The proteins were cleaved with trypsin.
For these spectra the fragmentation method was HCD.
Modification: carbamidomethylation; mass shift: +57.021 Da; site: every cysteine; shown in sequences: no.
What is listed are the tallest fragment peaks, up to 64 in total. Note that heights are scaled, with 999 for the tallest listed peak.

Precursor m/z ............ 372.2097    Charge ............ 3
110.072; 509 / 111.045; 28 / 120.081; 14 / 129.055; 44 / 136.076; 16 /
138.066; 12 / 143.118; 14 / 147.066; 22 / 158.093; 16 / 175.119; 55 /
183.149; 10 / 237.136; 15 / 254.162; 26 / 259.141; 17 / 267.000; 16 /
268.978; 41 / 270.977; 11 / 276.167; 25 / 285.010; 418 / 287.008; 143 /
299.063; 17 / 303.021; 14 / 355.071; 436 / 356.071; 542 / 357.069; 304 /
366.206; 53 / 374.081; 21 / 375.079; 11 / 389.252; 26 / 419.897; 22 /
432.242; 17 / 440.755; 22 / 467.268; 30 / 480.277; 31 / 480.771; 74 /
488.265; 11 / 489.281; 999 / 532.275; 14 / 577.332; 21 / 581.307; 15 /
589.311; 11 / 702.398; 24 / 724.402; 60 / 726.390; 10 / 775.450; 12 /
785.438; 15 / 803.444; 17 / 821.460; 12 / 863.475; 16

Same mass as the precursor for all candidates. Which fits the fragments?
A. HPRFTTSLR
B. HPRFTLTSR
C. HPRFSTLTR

Chosen: C (HPRFSTLTR). The b and y ion matches total 5 for A, 5 for B and 7 for C.

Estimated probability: 99%
Fragment matches: y1 = 175.119, y2 = 276.167, y3 = 389.252, y5 = 577.332, y6 = 724.402, y7(2+) = 440.755, y8(2+) = 489.281, y1-NH3 = 158.093, y2-NH3 = 259.141, y7-NH3 = 863.475, y7-NH3(2+) = 432.242, y8-H2O(2+) = 480.277, y8-NH3(2+) = 480.771, p-H2O(3+) = 366.206, PR internal = 254.162, PRFS internal = 488.265, PRFST internal = 589.311, PRFSTL internal = 702.398, immonium H = 110.072, immonium F = 120.081